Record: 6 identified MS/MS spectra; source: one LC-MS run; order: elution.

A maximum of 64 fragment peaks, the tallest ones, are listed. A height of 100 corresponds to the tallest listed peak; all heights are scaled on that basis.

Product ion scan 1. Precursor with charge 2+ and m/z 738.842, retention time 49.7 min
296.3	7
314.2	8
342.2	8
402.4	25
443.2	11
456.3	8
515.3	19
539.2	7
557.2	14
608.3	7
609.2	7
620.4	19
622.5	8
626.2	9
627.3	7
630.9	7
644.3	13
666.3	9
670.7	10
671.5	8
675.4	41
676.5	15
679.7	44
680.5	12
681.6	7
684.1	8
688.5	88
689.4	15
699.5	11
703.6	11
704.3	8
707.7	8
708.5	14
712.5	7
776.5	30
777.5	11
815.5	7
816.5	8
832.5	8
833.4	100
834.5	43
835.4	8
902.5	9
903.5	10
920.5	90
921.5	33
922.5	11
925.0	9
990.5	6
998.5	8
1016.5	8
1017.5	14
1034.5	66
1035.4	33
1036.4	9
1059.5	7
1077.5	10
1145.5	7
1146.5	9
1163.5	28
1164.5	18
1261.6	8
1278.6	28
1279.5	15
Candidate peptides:
- TPDENSGTC(cam)INLR | 99%
Formula: C58H97N19O24S
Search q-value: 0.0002
Measured neutral mass: 1475.669 Da
Annotated peaks:
296.3	7	b3-H2O
314.2	8	b3
342.2	8	unassigned
402.4	25	y3
443.2	11	b4
456.3	8	unassigned
515.3	19	y4
539.2	7	b5-H2O
557.2	14	b5
608.3	7	unassigned
609.2	7	unassigned
620.4	19	unassigned
622.5	8	unassigned
626.2	9	b6-H2O
627.3	7	unassigned
630.9	7	y11-H2O²⁺
644.3	13	b6
666.3	9	unassigned
670.7	10	unassigned
671.5	8	unassigned
675.4	41	y5
676.5	15	y5+i
679.7	44	unassigned
680.5	12	unassigned
681.6	7	unassigned
684.1	8	b7-NH3
688.5	88	y12²⁺
689.4	15	unassigned
699.5	11	unassigned
703.6	11	unassigned
704.3	8	unassigned
707.7	8	unassigned
708.5	14	unassigned
712.5	7	unassigned
776.5	30	y6
777.5	11	y6+i
815.5	7	y7-H2O
816.5	8	y7-NH3
832.5	8	unassigned
833.4	100	y7
834.5	43	y7+i
835.4	8	unassigned
902.5	9	y8-H2O
903.5	10	y8-NH3
920.5	90	y8
921.5	33	y8+i
922.5	11	unassigned
925.0	9	unassigned
990.5	6	unassigned
998.5	8	unassigned
1016.5	8	y9-H2O
1017.5	14	y9-NH3
1034.5	66	y9
1035.4	33	y9+i
1036.4	9	unassigned
1059.5	7	unassigned
1077.5	10	unassigned
1145.5	7	y10-H2O
1146.5	9	unassigned
1163.5	28	y10
1164.5	18	y10+i
1261.6	8	y11-NH3
1278.6	28	y11
1279.5	15	y11+i

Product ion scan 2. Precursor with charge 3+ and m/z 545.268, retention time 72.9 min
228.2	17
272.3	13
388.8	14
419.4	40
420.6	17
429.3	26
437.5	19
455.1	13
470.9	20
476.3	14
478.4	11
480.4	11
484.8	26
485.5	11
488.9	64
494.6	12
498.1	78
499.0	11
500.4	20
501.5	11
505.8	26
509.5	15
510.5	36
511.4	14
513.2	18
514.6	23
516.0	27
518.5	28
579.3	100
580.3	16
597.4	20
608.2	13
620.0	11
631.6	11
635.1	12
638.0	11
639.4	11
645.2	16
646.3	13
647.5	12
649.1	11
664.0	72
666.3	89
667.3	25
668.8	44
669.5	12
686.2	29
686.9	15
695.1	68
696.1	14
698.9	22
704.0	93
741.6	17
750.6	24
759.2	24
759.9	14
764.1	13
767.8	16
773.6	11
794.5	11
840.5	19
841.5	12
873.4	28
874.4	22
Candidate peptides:
- VQIHTFNQSC(cam)FPR | 99%
Formula: C72H108N22O20S
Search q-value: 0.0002
Measured neutral mass: 1632.782 Da
Annotated peaks:
228.2	17	b2
272.3	13	y2
388.8	14	unassigned
419.4	40	y3
420.6	17	unassigned
429.3	26	unassigned
437.5	19	unassigned
455.1	13	unassigned
470.9	20	unassigned
476.3	14	unassigned
478.4	11	b4
480.4	11	unassigned
484.8	26	b8²⁺
485.5	11	unassigned
488.9	64	unassigned
494.6	12	unassigned
498.1	78	unassigned
499.0	11	unassigned
500.4	20	unassigned
501.5	11	unassigned
505.8	26	unassigned
509.5	15	unassigned
510.5	36	unassigned
511.4	14	unassigned
513.2	18	unassigned
514.6	23	unassigned
516.0	27	unassigned
518.5	28	unassigned
579.3	100	y4 or b5
580.3	16	unassigned
597.4	20	unassigned
608.2	13	b10²⁺
620.0	11	unassigned
631.6	11	unassigned
635.1	12	unassigned
638.0	11	unassigned
639.4	11	unassigned
645.2	16	unassigned
646.3	13	unassigned
647.5	12	unassigned
649.1	11	unassigned
664.0	72	unassigned
666.3	89	y5
667.3	25	y5+i
668.8	44	unassigned
669.5	12	unassigned
686.2	29	unassigned
686.9	15	unassigned
695.1	68	unassigned
696.1	14	unassigned
698.9	22	unassigned
704.0	93	y11²⁺
741.6	17	unassigned
750.6	24	unassigned
759.2	24	unassigned
759.9	14	unassigned
764.1	13	unassigned
767.8	16	y12²⁺
773.6	11	unassigned
794.5	11	y6
840.5	19	b7
841.5	12	b7+i
873.4	28	unassigned
874.4	22	unassigned

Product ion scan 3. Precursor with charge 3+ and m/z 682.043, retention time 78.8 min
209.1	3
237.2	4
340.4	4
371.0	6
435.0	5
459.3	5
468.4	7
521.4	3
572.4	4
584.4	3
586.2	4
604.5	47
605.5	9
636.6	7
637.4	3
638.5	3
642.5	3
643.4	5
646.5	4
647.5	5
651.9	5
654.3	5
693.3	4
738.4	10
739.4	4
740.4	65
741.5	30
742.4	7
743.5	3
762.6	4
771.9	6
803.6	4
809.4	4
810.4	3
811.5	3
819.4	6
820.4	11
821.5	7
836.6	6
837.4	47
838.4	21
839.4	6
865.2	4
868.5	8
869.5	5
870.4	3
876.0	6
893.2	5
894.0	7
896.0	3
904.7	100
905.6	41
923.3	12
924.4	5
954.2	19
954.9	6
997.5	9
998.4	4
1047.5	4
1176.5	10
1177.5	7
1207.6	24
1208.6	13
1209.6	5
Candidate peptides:
- HVGLNC(cam)GVPIEKPALGINR | 99%
Formula: C89H150N28O25S
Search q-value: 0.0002
Measured neutral mass: 2043.107 Da
Annotated peaks:
209.1	3	a2
237.2	4	b2
340.4	4	unassigned
371.0	6	unassigned
435.0	5	unassigned
459.3	5	y4
468.4	7	unassigned
521.4	3	unassigned
572.4	4	y5
584.4	3	unassigned
586.2	4	unassigned
604.5	47	y11²⁺
605.5	9	unassigned
636.6	7	unassigned
637.4	3	unassigned
638.5	3	unassigned
642.5	3	unassigned
643.4	5	y6
646.5	4	unassigned
647.5	5	unassigned
651.9	5	unassigned
654.3	5	unassigned
693.3	4	unassigned
738.4	10	b7
739.4	4	b7+i
740.4	65	y7
741.5	30	y7+i
742.4	7	unassigned
743.5	3	unassigned
762.6	4	y14²⁺
771.9	6	unassigned
803.6	4	unassigned
809.4	4	a8
810.4	3	unassigned
811.5	3	unassigned
819.4	6	unassigned
820.4	11	b8-NH3
821.5	7	b8-NH3+i
836.6	6	unassigned
837.4	47	b8
838.4	21	b8+i
839.4	6	unassigned
865.2	4	unassigned
868.5	8	y8
869.5	5	unassigned
870.4	3	unassigned
876.0	6	y16²⁺
893.2	5	unassigned
894.0	7	unassigned
896.0	3	unassigned
904.7	100	y17²⁺
905.6	41	unassigned
923.3	12	unassigned
924.4	5	unassigned
954.2	19	y18²⁺
954.9	6	unassigned
997.5	9	y9
998.4	4	y9+i
1047.5	4	b10
1176.5	10	b11
1177.5	7	b11+i
1207.6	24	y11
1208.6	13	y11+i
1209.6	5	unassigned

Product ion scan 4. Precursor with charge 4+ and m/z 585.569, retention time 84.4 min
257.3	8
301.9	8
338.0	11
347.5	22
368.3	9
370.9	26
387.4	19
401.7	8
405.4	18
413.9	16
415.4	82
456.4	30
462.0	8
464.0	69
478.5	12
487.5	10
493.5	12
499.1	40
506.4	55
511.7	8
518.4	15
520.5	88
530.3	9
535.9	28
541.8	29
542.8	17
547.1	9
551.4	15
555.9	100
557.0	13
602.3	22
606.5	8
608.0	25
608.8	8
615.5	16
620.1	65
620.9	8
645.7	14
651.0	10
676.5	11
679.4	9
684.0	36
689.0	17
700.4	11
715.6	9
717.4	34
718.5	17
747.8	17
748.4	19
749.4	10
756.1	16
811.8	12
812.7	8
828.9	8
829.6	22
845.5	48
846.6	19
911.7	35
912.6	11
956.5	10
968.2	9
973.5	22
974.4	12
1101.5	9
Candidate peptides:
- HIHITLNPLAQQQQQALEEK | 99%
Formula: C102H167N31O32
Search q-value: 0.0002
Measured neutral mass: 2338.247 Da
Annotated peaks:
257.3	8	unassigned
301.9	8	b5²⁺
338.0	11	unassigned
347.5	22	unassigned
368.3	9	unassigned
370.9	26	unassigned
387.4	19	unassigned
401.7	8	unassigned
405.4	18	unassigned
413.9	16	unassigned
415.4	82	b7²⁺
456.4	30	b12³⁺
462.0	8	unassigned
464.0	69	b8²⁺
478.5	12	unassigned
487.5	10	y8²⁺
493.5	12	unassigned
499.1	40	b13³⁺
506.4	55	unassigned
511.7	8	unassigned
518.4	15	y4
520.5	88	b9²⁺
530.3	9	unassigned
535.9	28	unassigned
541.8	29	unassigned
542.8	17	unassigned
547.1	9	unassigned
551.4	15	y9²⁺
555.9	100	b10²⁺
557.0	13	unassigned
602.3	22	b5
606.5	8	y10-H2O²⁺
608.0	25	unassigned
608.8	8	unassigned
615.5	16	y10²⁺
620.1	65	b11²⁺
620.9	8	unassigned
645.7	14	unassigned
651.0	10	y11²⁺
676.5	11	unassigned
679.4	9	unassigned
684.0	36	b12²⁺
689.0	17	unassigned
700.4	11	y6-NH3
715.6	9	b6
717.4	34	y6
718.5	17	y6+i
747.8	17	unassigned
748.4	19	unassigned
749.4	10	unassigned
756.1	16	y13²⁺
811.8	12	unassigned
812.7	8	unassigned
828.9	8	unassigned
829.6	22	b7
845.5	48	y7
846.6	19	y7+i
911.7	35	b16²⁺
912.6	11	unassigned
956.5	10	y8-NH3
968.2	9	b17²⁺
973.5	22	y8
974.4	12	y8+i
1101.5	9	y9

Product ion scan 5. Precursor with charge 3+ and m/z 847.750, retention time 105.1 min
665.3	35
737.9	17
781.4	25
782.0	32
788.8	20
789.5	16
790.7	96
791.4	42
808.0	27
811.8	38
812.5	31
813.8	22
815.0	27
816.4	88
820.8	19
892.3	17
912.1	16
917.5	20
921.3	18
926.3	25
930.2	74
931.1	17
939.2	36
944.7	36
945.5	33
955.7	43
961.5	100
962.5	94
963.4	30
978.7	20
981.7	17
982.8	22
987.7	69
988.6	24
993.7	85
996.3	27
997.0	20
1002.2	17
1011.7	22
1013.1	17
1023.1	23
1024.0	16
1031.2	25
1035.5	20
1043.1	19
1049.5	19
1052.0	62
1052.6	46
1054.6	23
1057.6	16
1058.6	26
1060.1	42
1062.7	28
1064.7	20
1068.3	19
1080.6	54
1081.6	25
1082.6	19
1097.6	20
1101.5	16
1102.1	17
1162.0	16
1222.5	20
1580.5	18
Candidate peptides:
- TGYVEDPTVSNDSNTPTYALGVLK | 90%
Formula: C111H173N27O41
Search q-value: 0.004
Measured neutral mass: 2540.228 Da
Annotated peaks:
665.3	35	b6
737.9	17	unassigned
781.4	25	unassigned
782.0	32	unassigned
788.8	20	unassigned
789.5	16	unassigned
790.7	96	y15²⁺
791.4	42	unassigned
808.0	27	unassigned
811.8	38	unassigned
812.5	31	unassigned
813.8	22	unassigned
815.0	27	unassigned
816.4	88	unassigned
820.8	19	unassigned
892.3	17	unassigned
912.1	16	unassigned
917.5	20	unassigned
921.3	18	unassigned
926.3	25	unassigned
930.2	74	unassigned
931.1	17	unassigned
939.2	36	y18²⁺
944.7	36	unassigned
945.5	33	unassigned
955.7	43	unassigned
961.5	100	y9
962.5	94	unassigned
963.4	30	unassigned
978.7	20	unassigned
981.7	17	unassigned
982.8	22	unassigned
987.7	69	unassigned
988.6	24	unassigned
993.7	85	unassigned
996.3	27	unassigned
997.0	20	unassigned
1002.2	17	unassigned
1011.7	22	unassigned
1013.1	17	unassigned
1023.1	23	unassigned
1024.0	16	unassigned
1031.2	25	unassigned
1035.5	20	unassigned
1043.1	19	unassigned
1049.5	19	b10
1052.0	62	unassigned
1052.6	46	unassigned
1054.6	23	b20-H2O²⁺
1057.6	16	unassigned
1058.6	26	unassigned
1060.1	42	unassigned
1062.7	28	y10
1064.7	20	unassigned
1068.3	19	unassigned
1080.6	54	unassigned
1081.6	25	unassigned
1082.6	19	unassigned
1097.6	20	unassigned
1101.5	16	unassigned
1102.1	17	unassigned
1162.0	16	unassigned
1222.5	20	unassigned
1580.5	18	b15

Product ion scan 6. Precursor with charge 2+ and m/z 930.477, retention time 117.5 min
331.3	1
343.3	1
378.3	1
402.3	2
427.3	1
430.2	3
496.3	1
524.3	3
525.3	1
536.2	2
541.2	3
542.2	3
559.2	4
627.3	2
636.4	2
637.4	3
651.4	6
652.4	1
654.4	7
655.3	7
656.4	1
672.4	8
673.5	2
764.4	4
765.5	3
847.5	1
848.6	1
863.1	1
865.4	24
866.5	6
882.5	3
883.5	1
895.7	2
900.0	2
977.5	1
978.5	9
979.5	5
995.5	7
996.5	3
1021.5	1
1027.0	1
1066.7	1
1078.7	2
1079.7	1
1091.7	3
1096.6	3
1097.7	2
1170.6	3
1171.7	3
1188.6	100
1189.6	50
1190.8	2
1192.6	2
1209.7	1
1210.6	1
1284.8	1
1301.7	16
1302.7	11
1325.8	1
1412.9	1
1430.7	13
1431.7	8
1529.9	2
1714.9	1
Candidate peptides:
- SENVELPLLTLDSAAC(cam)K | 99%
Formula: C79H134N20O29S
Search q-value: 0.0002
Measured neutral mass: 1858.939 Da
Annotated peaks:
331.3	1	unassigned
343.3	1	unassigned
378.3	1	unassigned
402.3	2	unassigned
427.3	1	unassigned
430.2	3	b4
496.3	1	unassigned
524.3	3	unassigned
525.3	1	unassigned
536.2	2	y5
541.2	3	b5-H2O
542.2	3	unassigned
559.2	4	b5
627.3	2	unassigned
636.4	2	unassigned
637.4	3	unassigned
651.4	6	unassigned
652.4	1	unassigned
654.4	7	b6-H2O
655.3	7	b6-NH3
656.4	1	b6-NH3+i
672.4	8	b6
673.5	2	b6+i
764.4	4	y7
765.5	3	unassigned
847.5	1	unassigned
848.6	1	unassigned
863.1	1	unassigned
865.4	24	y8
866.5	6	y8+i
882.5	3	b8
883.5	1	b8+i
895.7	2	unassigned
900.0	2	unassigned
977.5	1	unassigned
978.5	9	y9
979.5	5	y9+i
995.5	7	b9
996.5	3	b9+i
1021.5	1	unassigned
1027.0	1	unassigned
1066.7	1	unassigned
1078.7	2	unassigned
1079.7	1	unassigned
1091.7	3	y10
1096.6	3	b10
1097.7	2	b10+i
1170.6	3	y11-H2O
1171.7	3	unassigned
1188.6	100	y11
1189.6	50	y11+i
1190.8	2	unassigned
1192.6	2	unassigned
1209.7	1	b11
1210.6	1	unassigned
1284.8	1	unassigned
1301.7	16	y12
1302.7	11	y12+i
1325.8	1	unassigned
1412.9	1	unassigned
1430.7	13	y13
1431.7	8	y13+i
1529.9	2	unassigned
1714.9	1	unassigned

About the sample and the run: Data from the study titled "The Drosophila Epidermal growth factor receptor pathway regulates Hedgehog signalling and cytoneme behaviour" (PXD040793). Sample organism: Drosophila melanogaster. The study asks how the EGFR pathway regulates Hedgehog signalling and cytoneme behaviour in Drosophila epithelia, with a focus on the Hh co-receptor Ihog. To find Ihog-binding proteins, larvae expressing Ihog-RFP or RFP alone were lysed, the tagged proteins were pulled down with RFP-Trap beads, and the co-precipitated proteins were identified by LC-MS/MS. Sample details: material: whole larvae; genotype: act-Gal4, Gal80ts > UAS-Ihog-RFP; treatment: RFP-Trap pull-down of Ihog-RFP; time: 18 h transgene expression; extract: RFP-Trap immunoprecipitate. The digestion used trypsin. The mass spectrometer used was LTQ Orbitrap Velos, with CID as the fragmentation method. Fragments were measured at unit resolution, so match them within 0.5 m/z.